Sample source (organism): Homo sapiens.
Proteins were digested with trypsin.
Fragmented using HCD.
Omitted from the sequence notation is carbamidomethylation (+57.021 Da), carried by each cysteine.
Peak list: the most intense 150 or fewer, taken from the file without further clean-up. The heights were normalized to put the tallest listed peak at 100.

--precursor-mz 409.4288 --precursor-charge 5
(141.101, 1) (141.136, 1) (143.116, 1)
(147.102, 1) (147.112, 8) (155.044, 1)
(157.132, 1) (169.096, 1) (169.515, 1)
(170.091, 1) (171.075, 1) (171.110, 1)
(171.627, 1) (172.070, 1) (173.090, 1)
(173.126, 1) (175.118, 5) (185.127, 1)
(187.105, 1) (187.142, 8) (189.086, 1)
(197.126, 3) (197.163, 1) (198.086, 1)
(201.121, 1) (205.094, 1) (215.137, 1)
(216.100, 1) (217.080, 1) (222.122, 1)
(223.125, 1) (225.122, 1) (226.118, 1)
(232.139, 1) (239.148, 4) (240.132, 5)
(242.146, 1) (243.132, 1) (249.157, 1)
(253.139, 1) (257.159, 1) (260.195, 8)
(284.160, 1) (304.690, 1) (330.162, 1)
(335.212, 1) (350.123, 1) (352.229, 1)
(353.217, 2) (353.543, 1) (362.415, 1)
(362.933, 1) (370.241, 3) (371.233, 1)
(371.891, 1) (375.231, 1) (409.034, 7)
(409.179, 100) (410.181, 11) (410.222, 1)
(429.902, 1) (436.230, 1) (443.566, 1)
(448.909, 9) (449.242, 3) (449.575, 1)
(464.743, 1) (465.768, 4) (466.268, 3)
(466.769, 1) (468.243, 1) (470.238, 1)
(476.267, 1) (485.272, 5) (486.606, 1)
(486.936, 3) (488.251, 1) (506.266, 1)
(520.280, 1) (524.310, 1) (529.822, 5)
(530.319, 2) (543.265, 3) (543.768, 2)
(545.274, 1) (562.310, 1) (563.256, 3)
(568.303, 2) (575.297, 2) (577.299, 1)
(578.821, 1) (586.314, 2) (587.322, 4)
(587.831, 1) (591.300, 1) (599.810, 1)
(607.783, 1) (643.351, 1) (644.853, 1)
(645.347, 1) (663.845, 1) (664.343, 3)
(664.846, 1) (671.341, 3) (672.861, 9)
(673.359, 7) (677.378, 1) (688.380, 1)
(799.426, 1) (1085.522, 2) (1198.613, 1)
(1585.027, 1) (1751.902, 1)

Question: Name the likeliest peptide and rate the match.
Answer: KQLDTLGNDKGRLQSELK
Posterior probability: 99%
Other candidates: -

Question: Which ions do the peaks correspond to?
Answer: 147.112 y1, 260.195 y2, 476.267 y4, 465.768 y8^2, 529.822 y9^2, 353.543 y9^3, 587.322 y10^2, 429.902 y11^3, 672.861 y12^2, 448.909 y12^3, 486.606 y13^3, 520.280 y14^3, 257.159 b2, 370.241 b3, 485.272 b4, 586.314 b5, 578.821 y10-NH3^2, 664.343 y12-NH3^2, 239.148 b2-H2O, 240.132 b2-NH3, 352.229 b3-H2O, 353.217 b3-NH3, 468.243 b4-NH3, 568.303 b5-H2O, 143.116 internal-LG-CO, 171.110 internal-LG, 172.070 internal-GN, 187.142 internal-TL-CO, 189.086 internal-DT-CO, 197.126 internal-TL-H2O, 215.137 internal-TL, 217.080 internal-DT, 225.122 internal-EL-H2O, 242.146 internal-QL, 243.132 internal-EL, 330.162 internal-LDT, 449.242 y12^3+i, 449.575 y12^3+2i, 466.268 y8^2+i, 466.769 y8^2+2i, 530.319 y9^2+i, 664.846 y12-NH3^2+i, 673.359 y12^2+i

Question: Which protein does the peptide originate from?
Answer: Keratin, type II cytoskeletal 4 (KRT4, P19013), residues 197 to 214.

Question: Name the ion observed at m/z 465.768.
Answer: You are looking at y8^2 at m/z 465.768, which corresponds to the last 8 residues (GRLQSELK), charge 2+.

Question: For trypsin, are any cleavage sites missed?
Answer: 3 left uncut: after K1, K10 and R12.

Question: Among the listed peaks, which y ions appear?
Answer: y1, y2, y4, y8, y9, y10, y11, y12, y13 and y14.